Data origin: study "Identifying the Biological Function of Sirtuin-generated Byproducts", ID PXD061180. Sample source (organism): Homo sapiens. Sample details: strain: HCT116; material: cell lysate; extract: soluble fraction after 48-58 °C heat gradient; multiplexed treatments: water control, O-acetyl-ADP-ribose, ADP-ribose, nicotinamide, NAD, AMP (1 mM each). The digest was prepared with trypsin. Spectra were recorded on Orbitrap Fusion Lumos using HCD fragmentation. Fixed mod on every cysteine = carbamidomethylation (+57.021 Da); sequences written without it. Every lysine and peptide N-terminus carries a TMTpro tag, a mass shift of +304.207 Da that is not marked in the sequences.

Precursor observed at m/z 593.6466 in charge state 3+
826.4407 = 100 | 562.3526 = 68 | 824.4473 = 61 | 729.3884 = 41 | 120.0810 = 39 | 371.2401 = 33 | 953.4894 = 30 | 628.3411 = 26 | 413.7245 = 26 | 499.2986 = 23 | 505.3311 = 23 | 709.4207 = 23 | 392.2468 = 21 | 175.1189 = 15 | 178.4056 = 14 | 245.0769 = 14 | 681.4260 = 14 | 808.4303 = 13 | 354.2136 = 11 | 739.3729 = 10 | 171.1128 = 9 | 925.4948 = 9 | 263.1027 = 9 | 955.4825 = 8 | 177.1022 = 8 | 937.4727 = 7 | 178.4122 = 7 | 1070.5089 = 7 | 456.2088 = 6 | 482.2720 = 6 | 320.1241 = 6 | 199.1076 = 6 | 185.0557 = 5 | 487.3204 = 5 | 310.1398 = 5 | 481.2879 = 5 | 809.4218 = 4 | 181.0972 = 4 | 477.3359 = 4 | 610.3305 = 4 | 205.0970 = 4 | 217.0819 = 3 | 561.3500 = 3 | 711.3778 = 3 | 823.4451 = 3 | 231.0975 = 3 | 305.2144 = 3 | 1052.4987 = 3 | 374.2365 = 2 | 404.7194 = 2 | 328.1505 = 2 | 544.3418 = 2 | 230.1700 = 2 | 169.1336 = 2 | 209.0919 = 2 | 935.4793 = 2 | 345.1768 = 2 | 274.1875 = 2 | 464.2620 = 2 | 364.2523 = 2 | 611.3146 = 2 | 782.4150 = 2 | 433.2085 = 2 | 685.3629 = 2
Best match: SLGFDEPTEQPVR, 0.99
Theoretical neutral mass: 1777.9171 Da
Source protein: Jupiter microtubule associated homolog 1 (JPT1, Q9UK76)
Protein positions: 31-43
Specificity: one end was not made by the enzyme
Stretches of unproven order: none
Peak labels: F immonium at 120.0810, internal LG at 171.1128, y1 at 175.1189, internal GF-CO at 177.1022, internal PT-H2O at 181.0972, internal PT at 199.1076, internal GF at 205.0970, internal DE-CO at 217.0819, internal TE at 231.0975, internal DE at 245.0769, internal FD at 263.1027, y2 at 274.1875, cleaved tag at 305.2144, internal EPT-H2O at 310.1398, internal GFD at 320.1241, internal EPT at 328.1505, y3-NH3 at 354.2136, a1 at 364.2523, y3 at 371.2401, b1 at 392.2468, y7-H2O^2+ at 404.7194, y7^2+ at 413.7245, internal LGFD at 433.2085, internal PTEQ at 456.2088, a2 at 477.3359, y4-H2O at 481.2879, y4-NH3 at 482.2720, b2-H2O at 487.3204, y4 at 499.2986, b2 at 505.3311, b3-H2O at 544.3418, b3 at 562.3526, y5-H2O at 610.3305, y5-NH3 at 611.3146, y5 at 628.3411, a4 at 681.4260, b4 at 709.4207, y6-H2O at 711.3778, y6 at 729.3884, y7-H2O at 808.4303, y7-NH3 at 809.4218, b5 at 824.4473, y7 at 826.4407, a6 at 925.4948, b6-H2O at 935.4793, y8-H2O at 937.4727, b6 at 953.4894, y8 at 955.4825, y9-H2O at 1052.4987, y9 at 1070.5089